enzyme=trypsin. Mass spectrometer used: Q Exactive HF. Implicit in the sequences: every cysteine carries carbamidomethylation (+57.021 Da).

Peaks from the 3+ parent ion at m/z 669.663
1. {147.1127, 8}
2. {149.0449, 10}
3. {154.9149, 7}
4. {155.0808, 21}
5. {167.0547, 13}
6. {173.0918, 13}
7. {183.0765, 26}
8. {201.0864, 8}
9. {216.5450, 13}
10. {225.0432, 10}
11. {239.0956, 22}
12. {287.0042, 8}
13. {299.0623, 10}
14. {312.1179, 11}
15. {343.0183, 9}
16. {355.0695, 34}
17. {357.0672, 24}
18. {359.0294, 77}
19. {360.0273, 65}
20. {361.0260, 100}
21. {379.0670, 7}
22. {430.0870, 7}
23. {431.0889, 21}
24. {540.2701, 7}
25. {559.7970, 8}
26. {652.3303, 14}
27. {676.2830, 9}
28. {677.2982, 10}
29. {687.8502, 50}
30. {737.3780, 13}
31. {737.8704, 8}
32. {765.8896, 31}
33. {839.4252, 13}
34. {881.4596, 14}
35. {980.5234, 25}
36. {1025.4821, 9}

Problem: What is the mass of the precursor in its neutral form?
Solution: M = (m/z − 1.00728) × 3 = 2005.967 Da.

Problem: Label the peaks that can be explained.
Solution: 147.1127 -> y1+, 540.2701 -> y4+, 881.4596 -> y7+, 980.5234 -> y8+, 652.3303 -> y11++, 687.8502 -> y12++, 737.3780 -> y13++, 765.8896 -> y14++, 839.4252 -> y15++, 201.0864 -> b2+, 183.0765 -> b2-H2O+, 312.1179 -> b3-H2O+, 173.0918 -> a2+

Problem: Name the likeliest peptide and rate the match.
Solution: EAEFGVAGEHVEVIETYK
Match confidence: almost certain, 99%

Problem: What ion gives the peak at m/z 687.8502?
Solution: The peak at m/z 687.8502 is assigned to y12++, which represents the last 12 residues (AGEHVEVIETYK), charge 2+.